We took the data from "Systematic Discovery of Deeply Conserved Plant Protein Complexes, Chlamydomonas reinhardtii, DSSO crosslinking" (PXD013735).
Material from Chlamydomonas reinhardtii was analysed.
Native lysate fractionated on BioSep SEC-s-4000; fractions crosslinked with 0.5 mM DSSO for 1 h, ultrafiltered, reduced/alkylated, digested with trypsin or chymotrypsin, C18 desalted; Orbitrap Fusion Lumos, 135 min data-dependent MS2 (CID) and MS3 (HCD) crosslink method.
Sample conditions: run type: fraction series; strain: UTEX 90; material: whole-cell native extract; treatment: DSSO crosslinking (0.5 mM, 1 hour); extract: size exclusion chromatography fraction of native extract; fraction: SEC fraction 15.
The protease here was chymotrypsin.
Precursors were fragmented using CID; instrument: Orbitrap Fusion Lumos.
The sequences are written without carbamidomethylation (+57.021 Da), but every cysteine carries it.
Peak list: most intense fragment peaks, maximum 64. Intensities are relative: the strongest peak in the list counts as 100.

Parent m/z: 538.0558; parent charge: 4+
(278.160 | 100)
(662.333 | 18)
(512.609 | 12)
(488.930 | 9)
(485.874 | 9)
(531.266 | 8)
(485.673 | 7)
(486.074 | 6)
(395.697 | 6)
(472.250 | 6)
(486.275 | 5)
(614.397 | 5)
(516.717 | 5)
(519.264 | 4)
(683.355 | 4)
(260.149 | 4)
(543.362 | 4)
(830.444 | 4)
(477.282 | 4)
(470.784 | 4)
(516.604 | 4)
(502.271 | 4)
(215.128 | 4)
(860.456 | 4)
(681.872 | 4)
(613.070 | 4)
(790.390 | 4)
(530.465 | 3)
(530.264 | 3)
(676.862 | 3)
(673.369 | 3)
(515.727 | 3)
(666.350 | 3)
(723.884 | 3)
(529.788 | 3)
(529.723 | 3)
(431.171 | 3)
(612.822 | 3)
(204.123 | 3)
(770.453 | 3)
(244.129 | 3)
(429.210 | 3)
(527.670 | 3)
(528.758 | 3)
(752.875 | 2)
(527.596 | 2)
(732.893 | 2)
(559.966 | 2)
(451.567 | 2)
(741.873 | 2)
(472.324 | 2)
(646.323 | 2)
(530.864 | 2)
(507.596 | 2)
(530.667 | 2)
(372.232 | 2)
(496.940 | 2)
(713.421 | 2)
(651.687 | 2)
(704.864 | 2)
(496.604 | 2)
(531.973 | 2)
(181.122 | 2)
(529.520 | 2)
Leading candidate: KRMPEGVRADPQVAAAARLL
Estimated confidence: fairly confident
Alternatives: none in contention
Modified residues: none; Calculated mass: 2148.1950 Da; Matched intensity: 15%; Cleavages seen: 6 of 19; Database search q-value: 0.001; Species: Chlamydomonas reinhardtii; Neutral mass: 2148.194 Da; Residues whose order the peaks leave open: K1-Q12, A17-L19
Labelled peaks: 472.32 y4+ | 543.36 y5+ | 614.40 y6+ | 683.36 b12++ | 732.89 b13++ | 488.93 b13+++ | 512.61 b14+++ | 559.97 b16+++ | 673.37 b19+++ | 723.88 b13-H2O++ | 830.44 b16-H2O++